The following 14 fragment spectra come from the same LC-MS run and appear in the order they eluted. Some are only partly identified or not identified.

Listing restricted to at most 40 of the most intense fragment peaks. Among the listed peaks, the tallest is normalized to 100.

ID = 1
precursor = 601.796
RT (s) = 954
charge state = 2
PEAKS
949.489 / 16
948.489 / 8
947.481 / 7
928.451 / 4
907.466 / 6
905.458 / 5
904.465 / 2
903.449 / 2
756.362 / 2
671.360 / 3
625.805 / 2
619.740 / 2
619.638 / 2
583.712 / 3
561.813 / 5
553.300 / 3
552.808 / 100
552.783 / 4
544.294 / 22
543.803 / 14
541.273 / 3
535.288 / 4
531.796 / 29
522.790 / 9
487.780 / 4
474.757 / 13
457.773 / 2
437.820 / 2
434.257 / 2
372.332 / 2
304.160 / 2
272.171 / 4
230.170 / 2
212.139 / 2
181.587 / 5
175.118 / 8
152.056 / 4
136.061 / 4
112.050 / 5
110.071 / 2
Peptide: [TMTpro]-ESSS[Phospho]RPR (0.35); [TMTpro]-ES[Phospho]SSRPR (0.30); [TMTpro]-ESS[Phospho]SRPR (0.20)
The peaks do not settle the modification site.
Source protein: E3 ubiquitin-protein ligase Topors (Topors, Q80Z37)
Assigned peaks, taking the likeliest candidate: 552.808 p-H3PO4 2+; 175.118 y(1); 272.171 y(2); 671.360 y(6)-H3PO4; 434.257 b(1)

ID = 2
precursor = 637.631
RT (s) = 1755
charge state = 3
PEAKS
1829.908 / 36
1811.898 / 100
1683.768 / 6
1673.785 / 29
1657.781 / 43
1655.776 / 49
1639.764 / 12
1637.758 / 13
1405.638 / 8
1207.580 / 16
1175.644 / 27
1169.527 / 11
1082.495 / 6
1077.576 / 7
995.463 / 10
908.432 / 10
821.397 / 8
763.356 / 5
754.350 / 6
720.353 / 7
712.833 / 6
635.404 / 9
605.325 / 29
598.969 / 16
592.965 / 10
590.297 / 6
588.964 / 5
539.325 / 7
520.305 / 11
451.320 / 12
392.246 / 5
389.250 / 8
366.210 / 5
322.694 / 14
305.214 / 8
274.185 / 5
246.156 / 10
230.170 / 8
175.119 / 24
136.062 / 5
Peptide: [TMTpro]-RNS[Phospho]SSSSTDSETLR (0.99)
Backbone bonds with an ion: 9 of 13; Source protein: Synaptotagmin-like protein 2 (Sytl2, Q99N50); Residues the ladder does not order: R1-S3, S10-E11, T12-L13
Assigned peaks: 605.325 y(5); 175.119 y(1); 322.694 b(3)-H3PO4 2+; 1169.527 y(11); 995.463 y(9); 908.432 y(8); 389.250 y(3); 305.214 cleaved tag; 821.397 y(7); 720.353 y(6); 712.833 b(11)-H3PO4 2+; 1082.495 y(10); 763.356 b(12)-H3PO4 2+; 366.210 b(4)-H3PO4 2+

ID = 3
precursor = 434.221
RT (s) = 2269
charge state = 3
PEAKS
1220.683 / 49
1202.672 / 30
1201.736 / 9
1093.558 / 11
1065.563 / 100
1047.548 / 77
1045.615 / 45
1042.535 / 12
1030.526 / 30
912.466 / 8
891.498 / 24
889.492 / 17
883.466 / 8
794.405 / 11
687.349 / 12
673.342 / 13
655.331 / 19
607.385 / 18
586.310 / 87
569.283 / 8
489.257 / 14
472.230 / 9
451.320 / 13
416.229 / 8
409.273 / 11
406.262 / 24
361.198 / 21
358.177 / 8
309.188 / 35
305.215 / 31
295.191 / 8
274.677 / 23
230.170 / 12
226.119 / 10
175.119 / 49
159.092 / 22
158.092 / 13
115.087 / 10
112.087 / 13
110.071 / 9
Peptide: [TMTpro]-SRS[Phospho]PQWR (0.75); [TMTpro]-S[Phospho]RSPQWR (0.25)
The peaks do not settle the modification site.
Source protein: Serine/arginine repetitive matrix protein 2 (Srrm2, Q8BTI8)
Assigned peaks, taking the likeliest candidate: 586.310 y(4); 175.119 y(1); 309.188 b(3)-H3PO4 2+; 305.215 cleaved tag; 274.677 b(2) 2+; 159.092 imm W; 361.198 y(2); 655.331 y(5)-H3PO4; 489.257 y(3); 158.092 y(1)-NH3; 112.087 imm R-NH3; 687.349 a(3); 472.230 y(3)-NH3; 358.177 b(3) 2+; 569.283 y(4)-NH3

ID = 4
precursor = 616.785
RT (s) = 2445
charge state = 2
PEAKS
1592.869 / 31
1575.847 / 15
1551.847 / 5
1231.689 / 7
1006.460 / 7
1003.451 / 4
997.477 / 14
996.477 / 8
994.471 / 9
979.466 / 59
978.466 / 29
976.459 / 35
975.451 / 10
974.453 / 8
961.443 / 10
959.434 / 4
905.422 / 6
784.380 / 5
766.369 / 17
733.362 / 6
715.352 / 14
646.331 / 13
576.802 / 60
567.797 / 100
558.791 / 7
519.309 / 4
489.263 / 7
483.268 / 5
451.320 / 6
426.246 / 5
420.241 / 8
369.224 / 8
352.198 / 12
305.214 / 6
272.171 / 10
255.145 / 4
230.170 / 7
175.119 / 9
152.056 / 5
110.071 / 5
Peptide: [TMTpro]-DS[Phospho]YGGPPR (0.99)
Backbone bonds with an ion: 7 of 7; Residues the ladder does not order: none
Assigned peaks: 567.797 p-H3PO4 2+; 766.369 b(5)-H3PO4; 715.352 y(7)-H3PO4; 646.331 y(6); 352.198 y(3)-NH3; 272.171 y(2); 175.119 y(1); 369.224 y(3); 420.241 b(1); 489.263 b(2)-H3PO4; 305.214 cleaved tag; 426.246 y(4); 483.268 y(5); 255.145 y(2)-NH3

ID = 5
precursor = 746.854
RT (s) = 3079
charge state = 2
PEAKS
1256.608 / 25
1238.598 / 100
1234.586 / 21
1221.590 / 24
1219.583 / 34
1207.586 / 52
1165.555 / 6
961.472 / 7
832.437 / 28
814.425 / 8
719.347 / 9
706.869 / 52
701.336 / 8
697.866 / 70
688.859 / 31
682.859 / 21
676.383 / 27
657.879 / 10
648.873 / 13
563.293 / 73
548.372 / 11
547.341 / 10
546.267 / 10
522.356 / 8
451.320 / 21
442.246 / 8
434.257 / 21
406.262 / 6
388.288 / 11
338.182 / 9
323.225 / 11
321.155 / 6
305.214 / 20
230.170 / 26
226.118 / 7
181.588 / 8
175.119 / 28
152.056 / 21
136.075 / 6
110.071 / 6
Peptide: [TMTpro]-EIESS[Phospho]PQYR (0.85); [TMTpro]-EIES[Phospho]SPQYR (0.15)
The peaks do not settle the modification site.
Backbone bonds with an ion: 6 of 8; Source protein: Ataxin-2-like protein (Atxn2l, Q7TQH0); Residues the ladder does not order: S4-S5, P6-Q7
Assigned peaks, taking the likeliest candidate: 563.293 y(4); 697.866 p-H3PO4 2+; 175.119 y(1); 832.437 b(5)-H3PO4; 676.383 b(3); 434.257 b(1); 305.214 cleaved tag; 547.341 b(2); 546.267 y(4)-NH3; 719.347 y(6)-H3PO4; 338.182 y(2); 961.472 y(8)-H3PO4; 136.075 imm Y; 406.262 a(1); 321.155 y(2)-NH3

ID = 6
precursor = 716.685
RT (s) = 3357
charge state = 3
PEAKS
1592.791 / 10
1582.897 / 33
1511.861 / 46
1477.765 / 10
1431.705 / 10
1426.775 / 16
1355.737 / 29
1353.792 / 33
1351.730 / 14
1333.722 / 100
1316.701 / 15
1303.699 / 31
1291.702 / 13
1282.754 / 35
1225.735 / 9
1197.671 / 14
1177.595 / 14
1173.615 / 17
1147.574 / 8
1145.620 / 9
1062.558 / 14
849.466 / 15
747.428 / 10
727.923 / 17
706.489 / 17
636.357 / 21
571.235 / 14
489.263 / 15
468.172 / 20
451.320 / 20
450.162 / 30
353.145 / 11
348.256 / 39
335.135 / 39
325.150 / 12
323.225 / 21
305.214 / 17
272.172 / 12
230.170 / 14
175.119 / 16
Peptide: [TMTpro]-EIS[Phospho]LVPM[Oxidation]ENGSAMTLR (0.30); [TMTpro]-AAEREAGRLLC[Carbamidomethyl]TS[Phospho]SSR (0.10); [TMTpro]-EISLVPM[Oxidation]ENGS[Phospho]AMTLR (0.05)
Assigned peaks, taking the likeliest candidate: 305.214 cleaved tag; 175.119 y(1)

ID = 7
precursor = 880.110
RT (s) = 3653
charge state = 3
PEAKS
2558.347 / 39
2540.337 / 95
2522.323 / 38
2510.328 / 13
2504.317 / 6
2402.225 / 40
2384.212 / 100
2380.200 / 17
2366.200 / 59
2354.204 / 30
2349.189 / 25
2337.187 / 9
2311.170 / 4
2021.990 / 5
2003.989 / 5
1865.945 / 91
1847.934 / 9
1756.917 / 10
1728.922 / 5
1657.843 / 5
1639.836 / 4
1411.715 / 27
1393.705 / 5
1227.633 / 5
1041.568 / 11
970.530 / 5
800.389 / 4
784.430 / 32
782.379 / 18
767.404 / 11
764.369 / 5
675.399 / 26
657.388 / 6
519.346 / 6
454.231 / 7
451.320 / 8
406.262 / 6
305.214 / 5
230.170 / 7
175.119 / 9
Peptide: [TMTpro]-TLSS[Phospho]PSNRPSGEASVPPTSAVGR (0.80); [TMTpro]-TLS[Phospho]SPSNRPSGEASVPPTSAVGR (0.10)
The peaks do not settle the modification site.
Assigned peaks, taking the likeliest candidate: 1865.945 y(19); 784.430 y(8); 675.399 b(4)-H3PO4; 1041.568 y(11); 767.404 y(8)-NH3; 1756.917 b(15)-H3PO4; 175.119 y(1); 1847.934 y(19)-H2O; 454.231 internal-PPTSA; 519.346 b(2); 406.262 b(1); 1657.843 b(14)-H3PO4; 2021.990 y(21)-H3PO4; 305.214 cleaved tag; 970.530 y(10); 1227.633 y(13)

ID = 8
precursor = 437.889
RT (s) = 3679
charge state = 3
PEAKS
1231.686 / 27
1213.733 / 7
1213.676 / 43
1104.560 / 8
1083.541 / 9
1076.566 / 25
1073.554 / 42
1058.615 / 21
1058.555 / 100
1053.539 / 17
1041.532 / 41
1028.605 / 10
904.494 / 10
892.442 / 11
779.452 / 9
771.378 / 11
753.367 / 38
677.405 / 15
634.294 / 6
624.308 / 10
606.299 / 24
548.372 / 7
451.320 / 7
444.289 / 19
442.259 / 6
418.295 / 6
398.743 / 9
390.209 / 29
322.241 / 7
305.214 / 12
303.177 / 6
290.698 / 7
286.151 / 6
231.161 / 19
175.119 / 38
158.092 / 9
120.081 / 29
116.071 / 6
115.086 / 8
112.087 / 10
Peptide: [TMTpro]-RFS[Phospho]FSQR (0.95)
Backbone bonds with an ion: 4 of 6; Source protein: Unconventional myosin-XVIIIa (Myo18a, Q9JMH9); Residues the ladder does not order: F2-F4
Assigned peaks: 175.119 y(1); 753.367 y(6)-H3PO4; 390.209 y(3); 120.081 imm F; 606.299 y(5)-H3PO4; 231.161 b(1) 2+; 677.405 b(3)-H3PO4; 305.214 cleaved tag; 112.087 imm R-NH3; 158.092 y(1)-NH3; 286.151 y(2)-NH3; 303.177 y(2)

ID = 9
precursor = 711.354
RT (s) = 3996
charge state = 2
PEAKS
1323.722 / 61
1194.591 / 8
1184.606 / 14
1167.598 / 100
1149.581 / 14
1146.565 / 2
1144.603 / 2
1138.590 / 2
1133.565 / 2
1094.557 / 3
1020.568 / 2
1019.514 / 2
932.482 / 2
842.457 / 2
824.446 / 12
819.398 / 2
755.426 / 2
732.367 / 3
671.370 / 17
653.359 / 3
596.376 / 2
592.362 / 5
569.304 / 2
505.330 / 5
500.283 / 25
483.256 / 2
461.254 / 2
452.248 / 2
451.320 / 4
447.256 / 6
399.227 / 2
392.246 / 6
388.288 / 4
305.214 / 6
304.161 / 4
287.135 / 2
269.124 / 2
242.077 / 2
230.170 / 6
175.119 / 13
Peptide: [TMTpro]-SLSYS[Phospho]PVER (0.99)
Backbone bonds with an ion: 7 of 8; Source protein: Serine/arginine repetitive matrix protein 2 (Srrm2, Q8BTI8); Residues the ladder does not order: P6-V7
Assigned peaks: 500.283 y(4); 175.119 y(1); 824.446 b(5)-H3PO4; 305.214 cleaved tag; 392.246 b(1); 592.362 b(3); 505.330 b(2); 304.161 y(2); 732.367 y(6)-H3PO4; 819.398 y(7)-H3PO4; 483.256 y(4)-NH3; 569.304 y(5)-H3PO4; 755.426 b(4); 287.135 y(2)-NH3; 932.482 y(8)-H3PO4; 1020.568 b(7)-H3PO4

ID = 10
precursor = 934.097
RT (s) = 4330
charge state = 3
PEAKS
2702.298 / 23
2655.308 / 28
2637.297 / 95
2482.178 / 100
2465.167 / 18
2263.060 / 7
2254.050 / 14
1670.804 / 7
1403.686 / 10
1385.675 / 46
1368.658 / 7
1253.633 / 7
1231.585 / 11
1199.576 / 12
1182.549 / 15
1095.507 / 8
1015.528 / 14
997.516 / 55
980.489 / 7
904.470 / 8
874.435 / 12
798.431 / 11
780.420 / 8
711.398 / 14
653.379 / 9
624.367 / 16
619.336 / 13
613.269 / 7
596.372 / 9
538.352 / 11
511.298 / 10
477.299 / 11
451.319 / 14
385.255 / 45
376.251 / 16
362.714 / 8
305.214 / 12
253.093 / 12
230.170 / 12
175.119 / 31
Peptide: [TMTpro]-ATFSSM[Oxidation]SGLDSVSDSGEGRGS[Phospho]PLR (0.98)
Backbone bonds with an ion: 7 of 23; Source protein: LIM domain only 7 (Lmo7, A0AAQ4VMW3); Residues the ladder does not order: M6-S21, P22-L23
Assigned peaks: 997.516 y(10)-H3PO4; 1385.675 y(14)-H3PO4; 385.255 y(3); 175.119 y(1); 376.251 b(1); 624.367 b(3); 711.398 b(4); 305.214 cleaved tag; 1199.576 y(12)-H3PO4; 477.299 b(2); 798.431 b(5); 511.298 y(5)-H3PO4; 596.372 a(3); 362.714 y(7)-H3PO4 2+; 780.420 b(5)-H2O; 1670.804 y(17)-H3PO4; 1253.633 b(10)-CH4SO

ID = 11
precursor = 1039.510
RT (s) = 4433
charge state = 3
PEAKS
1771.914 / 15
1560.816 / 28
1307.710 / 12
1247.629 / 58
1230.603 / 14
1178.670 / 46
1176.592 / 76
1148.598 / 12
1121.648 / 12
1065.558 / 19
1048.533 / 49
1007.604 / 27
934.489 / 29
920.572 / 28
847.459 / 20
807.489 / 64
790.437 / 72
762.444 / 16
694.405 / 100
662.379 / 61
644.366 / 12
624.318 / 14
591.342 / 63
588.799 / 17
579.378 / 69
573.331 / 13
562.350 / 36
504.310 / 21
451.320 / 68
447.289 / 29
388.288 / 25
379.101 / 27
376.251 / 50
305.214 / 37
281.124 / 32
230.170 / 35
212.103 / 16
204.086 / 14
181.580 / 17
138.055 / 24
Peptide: [TMTpro]-AAGSAQGSNQAPNS[Phospho]PSEGNSLLDQK[TMTpro] (0.70); [TMTpro]-AAGSAQGSNQAPNSPS[Phospho]EGNSLLDQK[TMTpro] (0.25)
The peaks do not settle the modification site.
Source protein: Cingulin-like protein 1 (Cgnl1, Q6AW69)
Assigned peaks, taking the likeliest candidate: 694.405 y(3); 1176.592 b(10); 790.437 b(6); 579.378 y(2); 451.320 y(1); 807.489 y(4); 591.342 b(4); 662.379 b(5); 1247.629 b(11); 376.251 b(1); 1048.533 b(9); 1178.670 y(8); 305.214 cleaved tag; 562.350 y(2)-NH3; 447.289 b(2); 934.489 b(8); 920.572 y(5); 1560.816 y(12)-H3PO4; 1007.604 y(6); 379.101 internal-PNS[Phospho]; 504.310 b(3); 847.459 b(7); 212.103 internal-PN; 762.444 a(6); 1771.914 y(14)-H3PO4; 1230.603 b(11)-NH3; 573.331 b(4)-H2O; 1307.710 y(9); 1148.598 a(10); 644.366 b(5)-H2O; 1121.648 y(7)

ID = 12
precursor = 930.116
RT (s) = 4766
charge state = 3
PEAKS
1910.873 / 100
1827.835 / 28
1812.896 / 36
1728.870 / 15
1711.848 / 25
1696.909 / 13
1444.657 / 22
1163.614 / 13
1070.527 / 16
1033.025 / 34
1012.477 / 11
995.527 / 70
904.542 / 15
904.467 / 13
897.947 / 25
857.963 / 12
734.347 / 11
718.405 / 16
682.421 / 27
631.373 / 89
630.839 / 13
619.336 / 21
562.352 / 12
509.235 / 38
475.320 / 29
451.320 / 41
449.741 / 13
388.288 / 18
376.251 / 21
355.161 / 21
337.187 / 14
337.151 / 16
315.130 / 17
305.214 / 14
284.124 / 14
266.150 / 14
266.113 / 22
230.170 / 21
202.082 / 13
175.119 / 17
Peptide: [Acetyl]-S[Phospho]ATAATVPPAAPAGEGGPPAPPPNLTSNR (0.40); [Acetyl]-SAT[Phospho]AATVPPAAPAGEGGPPAPPPNLTSNR (0.30); [Acetyl]-SATAAT[Phospho]VPPAAPAGEGGPPAPPPNLTSNR (0.20)
The peaks do not settle the modification site.
Source protein: Vesicle-associated membrane protein 2 (Vamp2, P63044)
Assigned peaks, taking the likeliest candidate: 995.527 y(9); 1033.025 y(22) 2+; 1711.848 y(18)-NH3; 355.161 b(4)-H3PO4; 175.119 y(1); 315.130 internal-AGEG; 1728.870 y(18); 284.124 b(3)-H3PO4; 337.187 internal-PPAA; 266.150 internal-PPA; 449.741 y(8) 2+; 1163.614 y(11); 630.839 y(12) 2+

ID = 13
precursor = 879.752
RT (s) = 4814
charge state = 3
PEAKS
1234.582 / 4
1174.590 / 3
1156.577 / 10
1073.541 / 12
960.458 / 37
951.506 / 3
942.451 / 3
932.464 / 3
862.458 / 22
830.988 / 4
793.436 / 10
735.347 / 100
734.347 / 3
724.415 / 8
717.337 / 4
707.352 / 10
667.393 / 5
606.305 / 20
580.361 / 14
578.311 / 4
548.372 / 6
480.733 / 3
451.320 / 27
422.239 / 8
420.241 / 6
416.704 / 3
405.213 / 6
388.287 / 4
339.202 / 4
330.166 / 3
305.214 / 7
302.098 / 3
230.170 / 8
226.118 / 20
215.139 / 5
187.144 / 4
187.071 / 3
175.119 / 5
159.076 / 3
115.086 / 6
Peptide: [TMTpro]-DGEEPQLTLDADASS[Phospho]GSEK[TMTpro] (0.80); [TMTpro]-DGEEPQLTLDADAS[Phospho]SGSEK[TMTpro] (0.15)
The peaks do not settle the modification site.
Source protein: Activity-dependent neuroprotector homeobox protein 2 (Adnp2, Q8CHC8)
Assigned peaks, taking the likeliest candidate: 735.347 b(4); 960.458 b(6); 451.320 y(1); 606.305 b(3); 226.118 internal-PQ; 580.361 y(2); 1073.541 b(7); 793.436 y(5)-H3PO4; 1156.577 b(8)-H2O; 707.352 a(4); 724.415 y(4); 305.214 cleaved tag; 420.241 b(1); 215.139 internal-LT; 667.393 y(3); 187.144 internal-LT-CO; 578.311 a(3); 339.202 internal-PQL; 717.337 b(4)-H2O; 302.098 internal-DAD; 932.464 a(6); 951.506 y(7)-H3PO4; 330.166 internal-TLD; 159.076 internal-AS; 1174.590 b(8); 187.071 internal-GE; 942.451 b(6)-H2O

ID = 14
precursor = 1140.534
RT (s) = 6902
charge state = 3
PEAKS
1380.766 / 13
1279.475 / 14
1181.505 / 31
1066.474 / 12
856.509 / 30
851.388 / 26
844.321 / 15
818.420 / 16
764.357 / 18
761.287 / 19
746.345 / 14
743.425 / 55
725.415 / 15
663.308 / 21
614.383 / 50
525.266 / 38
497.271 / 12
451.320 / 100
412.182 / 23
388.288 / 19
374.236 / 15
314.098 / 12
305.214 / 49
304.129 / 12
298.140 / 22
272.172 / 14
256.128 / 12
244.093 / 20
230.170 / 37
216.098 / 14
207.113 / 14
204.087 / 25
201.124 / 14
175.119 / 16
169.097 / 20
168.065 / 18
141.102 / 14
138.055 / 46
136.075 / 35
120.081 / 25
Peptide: [TMTpro]-S[Phospho]C[Carbamidomethyl]ETSSQDLSFSYYPAENLIEYK[TMTpro] (0.90)
Backbone bonds with an ion: 7 of 22; Source protein: PHD finger protein 10 (Phf10, Q9D8M7); Residues the ladder does not order: S1-E3, T4-D8, L9-Y14, P15-L19
Assigned peaks: 451.320 y(1); 743.425 y(3); 614.383 y(2); 305.214 cleaved tag; 525.266 internal-PAENL; 136.075 imm Y; 1181.505 b(8)-H3PO4; 856.509 y(4); 851.388 b(5)-H3PO4; 120.081 imm F; 412.182 internal-PAEN; 298.140 internal-PAE; 663.308 b(3)-H3PO4; 244.093 internal-QD; 169.097 internal-PA; 761.287 b(3); 764.357 b(4)-H3PO4; 844.321 b(4)-H2O; 725.415 y(3)-H2O; 216.098 internal-SQ; 1279.475 b(8); 201.124 internal-LS; 141.102 internal-PA-CO; 1380.766 y(9); 1066.474 b(7)-H3PO4

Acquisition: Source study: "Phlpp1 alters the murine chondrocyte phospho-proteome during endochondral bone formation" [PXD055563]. The sample was prepared from Mus musculus. Experimental condition: material: chondrocytes; extract: phosphopeptide enriched (Fe-NTA); fraction: 05. Digestion of the proteins employed trypsin. The experiment used Orbitrap Fusion Lumos as its mass spectrometer.